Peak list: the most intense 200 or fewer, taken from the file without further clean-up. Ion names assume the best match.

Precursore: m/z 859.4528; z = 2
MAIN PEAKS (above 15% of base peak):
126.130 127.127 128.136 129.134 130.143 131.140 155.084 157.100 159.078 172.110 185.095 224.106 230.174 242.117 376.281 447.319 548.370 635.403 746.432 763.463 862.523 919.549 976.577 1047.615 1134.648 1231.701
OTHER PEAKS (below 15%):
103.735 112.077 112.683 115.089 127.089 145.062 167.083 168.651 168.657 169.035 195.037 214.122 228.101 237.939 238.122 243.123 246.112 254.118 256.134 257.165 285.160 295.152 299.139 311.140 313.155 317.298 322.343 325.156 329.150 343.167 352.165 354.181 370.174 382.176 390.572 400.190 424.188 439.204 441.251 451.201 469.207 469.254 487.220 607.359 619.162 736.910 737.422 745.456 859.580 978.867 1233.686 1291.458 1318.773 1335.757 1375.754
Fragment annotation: 376.281 -> y1 +K[TMT6plex] | 447.319 -> y2 +A | 548.370 -> y3 +T | 635.403 -> y4 +S | 763.463 -> y5 +Q | 919.549 -> y7 +GV | 976.577 -> y8 +G | 1047.615 -> y9 +A | 1134.648 -> y10 +S | 1231.701 -> y11 +P | 1375.754 -> y13 +GS | 736.910 -> y14++ +P | 159.078 -> b2 +TG | 246.112 -> b3 +S | 343.167 -> b4 +P | 400.190 -> b5 +G | 487.220 -> b6 +S | 745.456 -> y5-H2O | 746.432 -> y5-NH3 | 228.101 -> b3-H2O | 325.156 -> b4-H2O | 382.176 -> b5-H2O | 469.207 -> b6-H2O | 127.089 -> int(PG-CO) | 145.062 -> int(GS) | 155.084 -> int(PG) | 157.100 -> int(GV) | 167.083 -> int(SP-H2O) | 185.095 -> int(SP) | 214.122 -> int(GGV) | 224.106 -> int(GSP-H2O) | 238.122 -> int(PSA-H2O) | 242.117 -> int(GSP) | 256.134 -> int(PSA) | 285.160 -> int(GVQ) | 299.139 -> int(GSPG) | 313.155 -> int(PSAG) | 329.150 -> int(SPGS) | 230.174 -> cleaved tag | 126.130 -> reporter | 127.127 -> reporter | 128.136 -> reporter | 129.134 -> reporter | 130.143 -> reporter | 131.140 -> reporter | 243.123 -> int(GSP) isotope
First choice: TGSPGSPSAGGVQSTAK[TMT6plex], 99%
Chemical formula: C68[13C]4H121N20[15N]O27 | Monoisotopic mass: 1716.8845 Da | Share of listed intensity explained: 84% | From protein: Cytoplasmic dynein 1 light intermediate chain 2 (Dync1li2, Q6PDL0) | Residues: 441-457 | Taxon: Mus musculus | Observed mass: 1716.891 Da | Order not fixed by the main ion series: T1-G2, G11-V12

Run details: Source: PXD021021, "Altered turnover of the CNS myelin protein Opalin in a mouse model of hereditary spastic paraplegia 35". Sampled organism(s): Mus musculus. Experimental condition: material: brain myelin; mixed conditions: wild type and FA2H knockout at 6, 13 and 17 months. The proteins were cleaved with trypsin. Run on LTQ Orbitrap Velos. These are deconvoluted peaks, so an ion of higher charge, the precursor included, can appear at its 1+ m/z.